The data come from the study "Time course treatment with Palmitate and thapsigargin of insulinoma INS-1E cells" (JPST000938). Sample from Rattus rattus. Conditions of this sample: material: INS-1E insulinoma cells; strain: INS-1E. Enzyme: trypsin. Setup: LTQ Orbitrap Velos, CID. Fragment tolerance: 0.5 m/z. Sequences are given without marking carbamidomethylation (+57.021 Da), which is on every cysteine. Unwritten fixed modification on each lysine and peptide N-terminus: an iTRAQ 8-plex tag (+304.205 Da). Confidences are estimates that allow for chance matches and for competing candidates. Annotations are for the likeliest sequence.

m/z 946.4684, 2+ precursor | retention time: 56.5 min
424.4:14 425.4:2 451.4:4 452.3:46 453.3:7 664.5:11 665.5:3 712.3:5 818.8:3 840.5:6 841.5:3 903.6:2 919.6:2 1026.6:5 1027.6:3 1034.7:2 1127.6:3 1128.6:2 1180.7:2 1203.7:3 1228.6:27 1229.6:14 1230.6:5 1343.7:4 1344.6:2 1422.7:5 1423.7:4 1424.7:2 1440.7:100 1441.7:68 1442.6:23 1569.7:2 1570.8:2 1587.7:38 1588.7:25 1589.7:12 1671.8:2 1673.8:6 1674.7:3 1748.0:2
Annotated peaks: [(451.4, "y3"), (712.3, "y6"), (840.5, "y7"), (1026.6, "y9"), (1127.6, "y10"), (1228.6, "y11"), (1343.7, "y12"), (1440.7, "y13"), (452.3, "b1"), (664.5, "b3"), (1180.7, "b8"), (1422.7, "y13-H2O"), (1034.7, "b7-H2O"), (424.4, "a1"), (453.3, "b1+i"), (665.5, "b3+i"), (841.5, "y7+i"), (1027.6, "y9+i"), (1128.6, "y10+i"), (1229.6, "y11+i"), (1344.6, "y12+i"), (1441.7, "y13+i")]
Peptide call: FPDTTSVQSSSFER
Assignment confidence: very high, 99%
Elemental formula: C75[13C]7H126N21[15N]O29 | Calculated mass: 1890.9266 Da | Precursor error: -2.3 ppm | Backbone bonds with an ion: 8 of 13 | Stretches of unproven order: S6-V7, F12-R14